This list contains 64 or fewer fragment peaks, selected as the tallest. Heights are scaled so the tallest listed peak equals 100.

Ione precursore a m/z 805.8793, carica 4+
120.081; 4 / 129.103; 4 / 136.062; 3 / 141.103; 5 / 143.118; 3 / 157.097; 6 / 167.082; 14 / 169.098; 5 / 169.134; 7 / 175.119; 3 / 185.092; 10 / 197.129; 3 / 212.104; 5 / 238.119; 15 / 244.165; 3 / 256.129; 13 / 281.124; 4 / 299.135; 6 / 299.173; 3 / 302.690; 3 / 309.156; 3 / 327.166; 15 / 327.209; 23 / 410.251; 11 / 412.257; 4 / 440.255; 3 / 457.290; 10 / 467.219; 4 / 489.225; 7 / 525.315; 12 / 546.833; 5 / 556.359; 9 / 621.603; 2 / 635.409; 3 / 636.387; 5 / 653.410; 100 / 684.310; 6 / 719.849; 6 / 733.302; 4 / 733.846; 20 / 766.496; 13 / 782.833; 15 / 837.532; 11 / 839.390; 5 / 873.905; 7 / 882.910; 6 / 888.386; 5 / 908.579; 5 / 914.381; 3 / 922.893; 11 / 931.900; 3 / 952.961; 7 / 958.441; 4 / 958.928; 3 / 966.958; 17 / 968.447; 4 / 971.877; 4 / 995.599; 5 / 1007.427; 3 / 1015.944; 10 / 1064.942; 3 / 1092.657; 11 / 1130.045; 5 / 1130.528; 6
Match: no peptide assigned
Measured neutral mass: 3219.488 Da

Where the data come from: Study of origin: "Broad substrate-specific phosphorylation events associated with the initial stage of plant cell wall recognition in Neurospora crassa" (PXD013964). Sample: Neurospora crassa. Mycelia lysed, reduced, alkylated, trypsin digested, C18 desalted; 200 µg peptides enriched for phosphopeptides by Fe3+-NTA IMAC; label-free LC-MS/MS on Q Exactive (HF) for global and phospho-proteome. Conditions of this sample: strain: FGSC 2489; genotype: wild type; medium: Vogel's salts, pre-grown on 2% sucrose; treatment: D-glucose; dose: 2 mM; time: 2 minute; extract: IMAC phosphopeptide enrichment.